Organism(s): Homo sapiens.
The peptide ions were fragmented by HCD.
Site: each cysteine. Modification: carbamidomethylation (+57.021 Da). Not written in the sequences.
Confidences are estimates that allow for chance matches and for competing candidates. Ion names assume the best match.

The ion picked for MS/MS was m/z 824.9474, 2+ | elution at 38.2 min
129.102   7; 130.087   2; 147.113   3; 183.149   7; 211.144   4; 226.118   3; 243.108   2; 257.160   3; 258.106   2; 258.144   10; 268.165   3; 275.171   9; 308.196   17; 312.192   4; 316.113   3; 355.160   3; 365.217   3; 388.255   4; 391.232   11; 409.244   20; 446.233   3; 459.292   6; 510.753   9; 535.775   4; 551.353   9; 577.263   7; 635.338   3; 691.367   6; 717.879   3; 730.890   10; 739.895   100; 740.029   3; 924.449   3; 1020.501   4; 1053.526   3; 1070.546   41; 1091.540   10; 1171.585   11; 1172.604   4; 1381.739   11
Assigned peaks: y1 +K = 147.113, y2 +Q = 275.171, y3 +L = 388.255, y4 +A = 459.292, y9 = 1070.546, y9++ = 535.775, y10 +T = 1171.585, y12 +PL = 1381.739, y12++ = 691.367, y13++ +P = 739.895, b3 +GLP = 268.165, b4 +P = 365.217, y1-H2O = 129.102, y1-NH3 = 130.087, y2-H2O = 257.160, y2-NH3 = 258.144, y9-NH3 = 1053.526, y13-H2O++ = 730.890, int(LP-CO) = 183.149, int(LP) = 211.144, int(EQ) = 258.106, int(LPP) = 308.196, int(PLT) = 312.192, int(PEQ) = 355.160, int(PPLT) = 409.244, int(PPLTPE) = 635.338
Match: GLPPLTPEQQEALQK
Confidence: 99%
Next best: none close
Mods: none
Backbone bonds with an ion: 9 of 14
Protein match: Poly(U)-binding-splicing factor PUF60 (PUF60, Q9UHX1)
Species: Homo sapiens